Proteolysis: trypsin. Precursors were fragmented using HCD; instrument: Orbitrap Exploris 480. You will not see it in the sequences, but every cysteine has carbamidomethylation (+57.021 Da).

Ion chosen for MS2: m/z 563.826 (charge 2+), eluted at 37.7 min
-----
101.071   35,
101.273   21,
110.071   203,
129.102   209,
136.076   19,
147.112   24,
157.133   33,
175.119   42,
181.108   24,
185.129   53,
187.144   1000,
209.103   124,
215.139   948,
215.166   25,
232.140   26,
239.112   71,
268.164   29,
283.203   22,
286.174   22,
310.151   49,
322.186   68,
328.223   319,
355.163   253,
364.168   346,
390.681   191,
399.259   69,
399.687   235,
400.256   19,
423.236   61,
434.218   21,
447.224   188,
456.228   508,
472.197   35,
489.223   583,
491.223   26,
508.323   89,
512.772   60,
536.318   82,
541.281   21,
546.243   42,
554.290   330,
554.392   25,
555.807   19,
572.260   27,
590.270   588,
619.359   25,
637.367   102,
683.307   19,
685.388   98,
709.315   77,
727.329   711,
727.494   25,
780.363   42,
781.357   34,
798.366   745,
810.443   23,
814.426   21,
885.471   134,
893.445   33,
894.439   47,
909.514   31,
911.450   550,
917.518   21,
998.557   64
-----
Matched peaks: y1-H2O (129.102) | y1 (147.112) | y7 (685.388) | b8 (810.443) | y8 (814.426) | y9 (885.471) | b9 (909.514) | y10 (998.557)
Plausible peptides:
- KIAEPAAEVAK 90%
Formula: C50H87N13O16; Calculated mass: 1125.6394 Da; Observed mass: 1125.637 Da
Probably co-isolated: TIIAHTPCGR (2+, m/z 563.29): y1 (175.119) | b2 (215.139) | y2 (232.140) | b3 (328.223) | b4 (399.259) | y4 (489.223) | b5 (536.318) | y5 (590.270) | b6 (637.367) | y6 (727.329) | y7 (798.366) | y8 (911.450)